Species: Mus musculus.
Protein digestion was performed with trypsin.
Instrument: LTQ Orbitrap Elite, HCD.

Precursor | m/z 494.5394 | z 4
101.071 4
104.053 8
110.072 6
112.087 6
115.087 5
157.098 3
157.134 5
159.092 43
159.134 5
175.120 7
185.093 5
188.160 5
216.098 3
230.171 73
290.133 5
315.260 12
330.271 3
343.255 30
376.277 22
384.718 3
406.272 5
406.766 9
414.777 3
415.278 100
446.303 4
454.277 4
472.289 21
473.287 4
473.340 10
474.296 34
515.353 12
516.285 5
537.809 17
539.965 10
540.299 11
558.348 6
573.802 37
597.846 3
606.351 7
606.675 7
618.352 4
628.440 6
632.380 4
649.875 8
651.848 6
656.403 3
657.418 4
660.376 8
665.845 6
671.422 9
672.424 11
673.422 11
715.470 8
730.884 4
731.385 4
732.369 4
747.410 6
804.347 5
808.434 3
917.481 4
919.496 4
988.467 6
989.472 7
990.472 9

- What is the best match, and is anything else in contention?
  1. [TMT6plex]-IMWSQRDPSLRK[TMT6plex] (near certain, 99%)

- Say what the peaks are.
  376.277 (y1) | 415.278 (y5(2+)) | 343.255 (b1) | 474.296 (b2) | 660.376 (b3) | 747.410 (b4) | 516.285 (b6(2+)) | 573.802 (b7(2+)) | 665.845 (b9(2+)) | 515.353 (y2-NH3) | 628.440 (y3-NH3) | 715.470 (y4-NH3) | 406.272 (y5-H2O(2+)) | 406.766 (y5-NH3(2+)) | 649.875 (y9-NH3(2+)) | 808.434 (y11-NH3(2+)) | 315.260 (a1) | 446.303 (a2) | 632.380 (a3) | 157.098 (PS-CO internal) | 185.093 (PS internal) | 216.098 (SQ internal) | 454.277 (PSLR internal) | 101.071 (immonium Q) | 104.053 (immonium M) | 112.087 (immonium R-NH3) | 159.092 (immonium W) | 230.171 (intact tag)

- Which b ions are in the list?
  b1, b2, b3, b4, b6, b7 and b9.

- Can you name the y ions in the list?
  y1 and y5.